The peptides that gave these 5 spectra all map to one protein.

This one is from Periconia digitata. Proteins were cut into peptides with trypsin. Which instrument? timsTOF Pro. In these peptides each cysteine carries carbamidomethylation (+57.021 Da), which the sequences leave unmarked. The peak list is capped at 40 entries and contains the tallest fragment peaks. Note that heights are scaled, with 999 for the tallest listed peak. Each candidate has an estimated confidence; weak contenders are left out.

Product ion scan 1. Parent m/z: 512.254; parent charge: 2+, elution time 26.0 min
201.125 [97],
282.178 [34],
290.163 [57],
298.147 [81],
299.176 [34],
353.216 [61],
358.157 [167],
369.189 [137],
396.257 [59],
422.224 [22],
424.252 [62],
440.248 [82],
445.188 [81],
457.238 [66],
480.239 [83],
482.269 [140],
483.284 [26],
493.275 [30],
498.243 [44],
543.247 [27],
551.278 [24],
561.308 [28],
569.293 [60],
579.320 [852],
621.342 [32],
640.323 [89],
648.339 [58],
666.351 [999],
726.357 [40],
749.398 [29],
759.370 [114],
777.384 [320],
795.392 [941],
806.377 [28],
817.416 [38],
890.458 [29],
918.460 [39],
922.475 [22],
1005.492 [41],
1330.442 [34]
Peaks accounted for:
298.15 → y3 +AAH
482.27 → y5 +LA
579.32 → y6 +P
290.16 → y6++
666.35 → y7 +S
795.39 → y8 +E
358.16 → b3 +DLE
445.19 → b4 +S
726.36 → b7 +PLA
648.34 → y7-H2O
777.38 → y8-H2O
890.46 → y9-H2O
282.18 → internal PLA
353.22 → internal PLAA
424.25 → internal PLAAA
Candidates: {"DLESPLAAAH": "99%"}

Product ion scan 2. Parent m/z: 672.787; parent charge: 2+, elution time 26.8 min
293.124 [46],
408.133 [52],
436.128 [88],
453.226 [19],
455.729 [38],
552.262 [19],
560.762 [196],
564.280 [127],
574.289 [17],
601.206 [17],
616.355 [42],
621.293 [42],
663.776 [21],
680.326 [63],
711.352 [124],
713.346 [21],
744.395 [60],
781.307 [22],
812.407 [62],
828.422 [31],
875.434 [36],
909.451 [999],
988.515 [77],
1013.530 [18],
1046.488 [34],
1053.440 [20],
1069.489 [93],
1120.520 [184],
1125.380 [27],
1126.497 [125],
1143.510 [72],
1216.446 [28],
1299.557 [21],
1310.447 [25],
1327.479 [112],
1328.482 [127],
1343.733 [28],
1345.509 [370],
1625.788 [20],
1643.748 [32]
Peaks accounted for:
564.28 → y6
711.35 → y7 +F
812.41 → y8 +T
909.45 → y9 +P
1069.49 → y10 +C
1126.50 → y11 +G
436.13 → b4
781.31 → b7 +PTF
408.13 → a4
663.78 → precursor-H2O++
Candidates: {"SMGCPTFGFAGGR": "99%"}

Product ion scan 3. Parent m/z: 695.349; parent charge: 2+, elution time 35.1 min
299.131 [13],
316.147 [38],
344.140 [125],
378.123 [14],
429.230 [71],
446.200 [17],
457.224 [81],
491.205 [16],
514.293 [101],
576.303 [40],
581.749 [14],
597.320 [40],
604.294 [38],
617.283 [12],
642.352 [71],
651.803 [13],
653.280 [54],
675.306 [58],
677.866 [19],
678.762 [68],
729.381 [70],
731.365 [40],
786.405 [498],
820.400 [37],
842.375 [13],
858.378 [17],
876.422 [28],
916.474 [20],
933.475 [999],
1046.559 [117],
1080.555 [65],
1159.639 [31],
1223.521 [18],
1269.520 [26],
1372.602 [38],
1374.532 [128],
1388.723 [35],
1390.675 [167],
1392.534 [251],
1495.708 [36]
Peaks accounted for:
514.29 → y4
642.35 → y5 +Q
729.38 → y6 +S
786.41 → y7 +G
933.48 → y8 +F
1046.56 → y9 +I
1159.64 → y10 +L
344.14 → b3 +N[Deamidated]DL
457.22 → b4 +I
604.29 → b5 +F
858.38 → b8-H2O
316.15 → a3
429.23 → a4
576.30 → a5
Candidates: {"N[Deamidated]DLIFGSQPELR": "95%"}

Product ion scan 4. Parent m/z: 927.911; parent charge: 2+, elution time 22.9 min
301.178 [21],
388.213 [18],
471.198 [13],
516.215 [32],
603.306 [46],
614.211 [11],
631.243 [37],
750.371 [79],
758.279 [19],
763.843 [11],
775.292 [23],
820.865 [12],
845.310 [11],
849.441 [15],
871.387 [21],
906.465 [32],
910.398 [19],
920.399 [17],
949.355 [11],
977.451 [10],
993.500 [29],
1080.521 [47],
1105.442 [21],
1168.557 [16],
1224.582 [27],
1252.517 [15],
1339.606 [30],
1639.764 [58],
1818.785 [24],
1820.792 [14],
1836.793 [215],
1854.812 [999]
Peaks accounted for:
388.21 → y4
603.31 → y6 +TN
750.37 → y7 +F
849.44 → y8 +V
906.47 → y9 +G
993.50 → y10 +S
1080.52 → y11 +S
1224.58 → y13 +GS
1339.61 → y14 +D
516.22 → b4
631.24 → b5 +D
775.29 → b7 +GS
949.36 → b9 +SS
1105.44 → b11 +GV
1252.52 → b12 +F
614.21 → b5-NH3
758.28 → b7-NH3
845.31 → b8-NH3
1854.81 → precursor
Candidates: {"NTNWDGSSSGVFTNSPGK": "99%"}

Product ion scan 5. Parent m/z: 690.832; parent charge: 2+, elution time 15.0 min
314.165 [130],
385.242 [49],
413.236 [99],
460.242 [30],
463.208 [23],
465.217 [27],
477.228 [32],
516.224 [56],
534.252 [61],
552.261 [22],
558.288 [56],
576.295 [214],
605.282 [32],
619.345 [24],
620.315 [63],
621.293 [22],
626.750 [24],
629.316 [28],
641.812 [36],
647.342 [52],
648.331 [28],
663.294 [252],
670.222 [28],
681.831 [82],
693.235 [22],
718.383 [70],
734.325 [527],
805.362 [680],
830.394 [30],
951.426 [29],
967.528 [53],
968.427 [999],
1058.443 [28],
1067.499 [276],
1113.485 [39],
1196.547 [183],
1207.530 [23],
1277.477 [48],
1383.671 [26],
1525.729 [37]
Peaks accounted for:
663.29 → y6
734.33 → y7 +A
805.36 → y8 +A
968.43 → y9 +Y
1067.50 → y10 +V
534.25 → y10++
1196.55 → y11 +E
314.17 → b3 +IAE
413.24 → b4 +V
576.30 → b5 +Y
647.34 → b6 +A
718.38 → b7 +A
558.29 → b5-H2O
385.24 → a4
619.35 → a6
681.83 → precursor-H2O++
Candidates: {"IAEVYAASDAQDK": "99%"}

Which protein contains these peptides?
Catalase-peroxidase (katG, A0A9W4U6S2).

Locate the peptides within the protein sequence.
SMGCPTFGFAGGR (160-172), DLESPLAAAH (228-237), NTNWDGSSSGVFTNSPGK (641-658), NDLIFGSQPELR (701-712), IAEVYAASDAQDK (714-726).

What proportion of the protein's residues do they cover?
They account for 66 of the protein's 757 residues (9%).